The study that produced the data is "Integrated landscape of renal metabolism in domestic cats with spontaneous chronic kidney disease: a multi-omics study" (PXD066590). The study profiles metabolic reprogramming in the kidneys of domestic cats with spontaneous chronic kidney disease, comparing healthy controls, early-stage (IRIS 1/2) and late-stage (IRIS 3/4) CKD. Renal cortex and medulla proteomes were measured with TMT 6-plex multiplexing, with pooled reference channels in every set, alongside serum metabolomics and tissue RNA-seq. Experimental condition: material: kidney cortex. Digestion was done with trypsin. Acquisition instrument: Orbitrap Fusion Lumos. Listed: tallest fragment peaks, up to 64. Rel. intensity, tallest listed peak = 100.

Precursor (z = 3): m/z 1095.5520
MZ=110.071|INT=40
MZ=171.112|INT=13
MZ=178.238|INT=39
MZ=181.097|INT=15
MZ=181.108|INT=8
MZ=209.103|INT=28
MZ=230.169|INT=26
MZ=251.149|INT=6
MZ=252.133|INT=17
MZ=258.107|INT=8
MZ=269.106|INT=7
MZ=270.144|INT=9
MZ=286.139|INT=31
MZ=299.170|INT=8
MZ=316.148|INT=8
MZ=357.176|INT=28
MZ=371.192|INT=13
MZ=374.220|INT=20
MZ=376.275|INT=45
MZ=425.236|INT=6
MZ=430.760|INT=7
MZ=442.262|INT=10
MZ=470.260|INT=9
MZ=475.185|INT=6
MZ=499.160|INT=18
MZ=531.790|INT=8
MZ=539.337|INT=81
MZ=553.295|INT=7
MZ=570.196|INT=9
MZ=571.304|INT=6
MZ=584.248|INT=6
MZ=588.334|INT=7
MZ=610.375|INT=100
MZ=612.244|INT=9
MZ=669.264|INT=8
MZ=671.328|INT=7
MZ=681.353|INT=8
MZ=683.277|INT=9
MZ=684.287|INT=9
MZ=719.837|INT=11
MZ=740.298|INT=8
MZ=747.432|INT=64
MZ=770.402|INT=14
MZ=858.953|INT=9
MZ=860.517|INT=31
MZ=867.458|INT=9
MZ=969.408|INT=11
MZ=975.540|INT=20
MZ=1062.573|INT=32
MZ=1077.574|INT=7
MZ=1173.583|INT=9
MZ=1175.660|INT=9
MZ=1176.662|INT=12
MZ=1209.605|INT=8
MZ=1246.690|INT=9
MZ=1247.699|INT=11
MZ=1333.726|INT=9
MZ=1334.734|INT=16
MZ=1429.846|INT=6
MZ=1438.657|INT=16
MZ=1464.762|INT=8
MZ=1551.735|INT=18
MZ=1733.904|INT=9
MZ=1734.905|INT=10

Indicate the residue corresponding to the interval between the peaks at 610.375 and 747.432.
Gap 137.057: histidine (H), residue mass 137.059.

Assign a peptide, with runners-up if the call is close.
VADALTQAVAHMDDLPTAMSALSDLHAYK[TMT6plex] (prob. 99%)

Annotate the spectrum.
110.071 imm. H
171.112 b2+
181.108 internal-AH-CO
209.103 internal-AH
230.169 cleaved tag
251.149 internal-LH
252.133 internal-PTA-H2O
258.107 internal-ADA
269.106 internal-HM
270.144 internal-PTA
286.139 b3+
299.170 internal-QAV
316.148 internal-LSD
357.176 b4+
371.192 internal-ADAL
374.220 y4++
376.275 y1+
430.760 y5++
442.262 a5+
470.260 b5+
475.185 internal-MDDL
499.160 internal-HMDD
531.790 y7++
539.337 y2+
553.295 b6-H2O+
571.304 b6+
588.334 y8++
610.375 y3+
681.353 b7-H2O+
719.837 b14++
747.432 y4+
770.402 b8+
860.517 y5+
867.458 y14++
975.540 y6+
1062.573 y7+
1077.574 b11+
1175.660 y8+
1176.662 y8+ M+1
1246.690 y9+
1247.699 y9+ M+1
1333.726 y10+
1438.657 b14+
1464.762 y11+
1551.735 b15+
1733.904 y14+
1734.905 y14+ M+1

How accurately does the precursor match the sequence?
theoretical_mz=1095.5546; error=-2.4 ppm.

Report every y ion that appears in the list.
y1, y2, y3, y4, y5, y6, y7, y8, y9, y10, y11 and y14.